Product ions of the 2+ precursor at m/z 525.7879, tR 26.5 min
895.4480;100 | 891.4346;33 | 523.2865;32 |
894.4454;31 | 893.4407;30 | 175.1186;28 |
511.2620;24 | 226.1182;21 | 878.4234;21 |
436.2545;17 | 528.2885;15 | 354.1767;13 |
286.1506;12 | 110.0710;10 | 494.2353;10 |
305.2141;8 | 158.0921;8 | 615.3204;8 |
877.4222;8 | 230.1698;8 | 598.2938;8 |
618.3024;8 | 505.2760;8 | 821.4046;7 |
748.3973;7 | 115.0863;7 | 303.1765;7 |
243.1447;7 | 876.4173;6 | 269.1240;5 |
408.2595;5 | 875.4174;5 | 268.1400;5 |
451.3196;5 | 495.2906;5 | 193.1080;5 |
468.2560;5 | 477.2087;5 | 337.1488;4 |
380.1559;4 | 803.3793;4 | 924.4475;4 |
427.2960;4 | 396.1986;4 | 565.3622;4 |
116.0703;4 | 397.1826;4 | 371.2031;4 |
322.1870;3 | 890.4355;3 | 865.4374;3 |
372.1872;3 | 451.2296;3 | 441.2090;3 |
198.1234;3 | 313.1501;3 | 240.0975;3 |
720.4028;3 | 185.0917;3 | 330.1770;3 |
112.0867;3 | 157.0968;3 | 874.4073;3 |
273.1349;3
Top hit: [+304.2071]-MSQPAGR 0.80
Neutral mass: 1049.561 Da
Peak labels: 523.2865 -> b2, 175.1186 -> y1, 511.2620 -> y5-NH3, 226.1182 -> PAG internal, 436.2545 -> b1, 528.2885 -> y5, 354.1767 -> QPAG internal, 286.1506 -> y3-NH3, 305.2141 -> intact tag, 158.0921 -> y1-NH3, 615.3204 -> y6, 598.2938 -> y6-NH3, 505.2760 -> b2-H2O, 748.3973 -> b4, 303.1765 -> y3, 408.2595 -> a1, 495.2906 -> a2, 313.1501 -> SQP internal, 720.4028 -> a4, 112.0867 -> imm. R-NH3

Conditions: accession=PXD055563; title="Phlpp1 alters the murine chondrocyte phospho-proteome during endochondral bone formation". The sample was obtained from Mus musculus. Proteins were cut into peptides with trypsin. Measurements were performed with Orbitrap Fusion Lumos as the instrument.